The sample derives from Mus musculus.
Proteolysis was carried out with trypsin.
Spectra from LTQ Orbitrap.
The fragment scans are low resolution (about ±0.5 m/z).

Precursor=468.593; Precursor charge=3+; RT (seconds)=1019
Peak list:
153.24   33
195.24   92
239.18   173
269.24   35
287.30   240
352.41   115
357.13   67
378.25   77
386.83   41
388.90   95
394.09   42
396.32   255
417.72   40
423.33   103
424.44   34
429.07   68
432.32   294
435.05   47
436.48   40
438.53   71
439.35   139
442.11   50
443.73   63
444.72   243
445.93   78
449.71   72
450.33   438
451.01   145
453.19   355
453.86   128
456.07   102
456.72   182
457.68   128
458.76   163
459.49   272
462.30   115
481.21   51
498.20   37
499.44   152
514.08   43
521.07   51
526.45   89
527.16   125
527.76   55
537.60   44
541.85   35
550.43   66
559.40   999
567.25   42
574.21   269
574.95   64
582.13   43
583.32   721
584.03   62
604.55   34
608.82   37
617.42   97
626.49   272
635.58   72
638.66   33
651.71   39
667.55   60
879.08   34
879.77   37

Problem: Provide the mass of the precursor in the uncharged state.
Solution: 1402.757 Da, where the mass equals 3 times (m/z − 1.00728).

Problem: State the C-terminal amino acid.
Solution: That is lysine (K).

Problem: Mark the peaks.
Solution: 153.24 y1 | 287.30 y2 | 499.44 y4 | 527.16 y9++ | 583.32 y10++ | 239.18 b2 | 352.41 b3 | 439.35 b4 | 388.90 b7++ | 453.19 b8++ | 559.40 b10++ | 626.49 b11++ | 617.42 b11-H2O++

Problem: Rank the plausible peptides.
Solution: {"THLSLSHEPDK(+6.02)K(+6.02)": 0.99}

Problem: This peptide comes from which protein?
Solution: Monofunctional C1-tetrahydrofolate synthase, mitochondrial (Mthfd1l, Q3V3R1), residues 909 to 920.